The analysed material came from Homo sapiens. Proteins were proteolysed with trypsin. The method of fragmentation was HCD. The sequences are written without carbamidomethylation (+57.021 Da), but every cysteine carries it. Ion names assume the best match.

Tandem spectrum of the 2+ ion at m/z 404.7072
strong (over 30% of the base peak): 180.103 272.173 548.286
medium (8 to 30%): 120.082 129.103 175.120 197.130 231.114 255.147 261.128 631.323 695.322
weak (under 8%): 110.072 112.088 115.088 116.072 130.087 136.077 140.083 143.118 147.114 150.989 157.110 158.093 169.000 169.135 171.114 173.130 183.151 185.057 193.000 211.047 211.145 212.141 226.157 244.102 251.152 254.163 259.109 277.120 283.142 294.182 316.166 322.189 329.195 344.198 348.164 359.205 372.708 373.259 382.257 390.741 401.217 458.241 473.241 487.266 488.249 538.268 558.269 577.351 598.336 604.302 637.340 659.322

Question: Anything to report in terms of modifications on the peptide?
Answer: Yes, this peptide has oxidation on M2.

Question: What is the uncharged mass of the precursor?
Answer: Evaluating 2 × (m/z − 1.00728) gives 807.400 Da.

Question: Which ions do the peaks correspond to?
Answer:
175.12 y1 +R
272.17 y2 +P
401.22 y3 +E
548.29 y4 +F
695.32 y5 +M[Oxidation]
348.16 y5^2
261.13 b2 +LM[Oxidation]
157.11 y1-18
158.09 y1-17
254.16 y2-18
255.15 y2-17
631.32 y5-64
316.17 y5-64^2
197.13 b2-64
344.20 b3-64
473.24 b4-64
372.71 prec-64^2
259.11 internal-FE-18
277.12 internal-FE
112.09 imm. R-17
120.08 imm. F

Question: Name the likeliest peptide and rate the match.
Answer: LM[Oxidation]FEPR - firm, 99%

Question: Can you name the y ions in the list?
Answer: y1, y2, y3, y4 and y5.

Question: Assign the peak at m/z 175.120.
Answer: The m/z 175.120 peak is y1, meaning the last residue (R), charge 1+.

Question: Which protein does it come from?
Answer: Trans-3-hydroxy-L-proline dehydratase (L3HYPDH, Q96EM0), residues 65 to 70.

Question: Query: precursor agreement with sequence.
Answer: The expected m/z is 404.7047, making the error +6.1 ppm.